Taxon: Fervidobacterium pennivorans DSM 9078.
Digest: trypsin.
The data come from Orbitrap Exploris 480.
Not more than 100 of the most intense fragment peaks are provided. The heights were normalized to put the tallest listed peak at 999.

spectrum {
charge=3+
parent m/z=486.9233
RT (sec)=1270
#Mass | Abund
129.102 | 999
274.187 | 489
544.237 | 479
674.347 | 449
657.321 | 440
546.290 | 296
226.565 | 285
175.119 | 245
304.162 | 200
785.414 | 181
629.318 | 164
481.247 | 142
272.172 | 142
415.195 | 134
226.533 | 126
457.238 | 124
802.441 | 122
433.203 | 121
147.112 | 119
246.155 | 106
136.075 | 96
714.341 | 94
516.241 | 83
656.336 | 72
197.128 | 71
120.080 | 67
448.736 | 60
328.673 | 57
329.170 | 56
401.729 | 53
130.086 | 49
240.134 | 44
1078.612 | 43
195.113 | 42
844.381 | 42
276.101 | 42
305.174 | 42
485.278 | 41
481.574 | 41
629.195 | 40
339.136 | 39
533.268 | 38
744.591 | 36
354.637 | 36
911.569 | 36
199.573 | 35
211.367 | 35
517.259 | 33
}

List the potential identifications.
REEEIKQLEER [99%]

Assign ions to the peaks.
175.119: y1
304.162: y2
328.673: y5-18^2
401.729: y6^2
415.195: b3
433.203: y3
457.238: b7^2
481.247: parent-17^3
516.241: a4
544.237: b4
546.290: y4
656.336: y5-18
657.321: b5
674.347: y5
785.414: b6
802.441: y6

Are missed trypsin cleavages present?
2, on the C-terminal side of R1 and K6.

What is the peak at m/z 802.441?
m/z 802.441 represents y6, namely the last 6 residues (KQLEER), charge 1+.

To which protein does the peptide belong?
Ribonuclease Y (rny, H9UDW2), residues 84 to 94.

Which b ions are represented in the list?
b3, b4, b5, b6 and b7.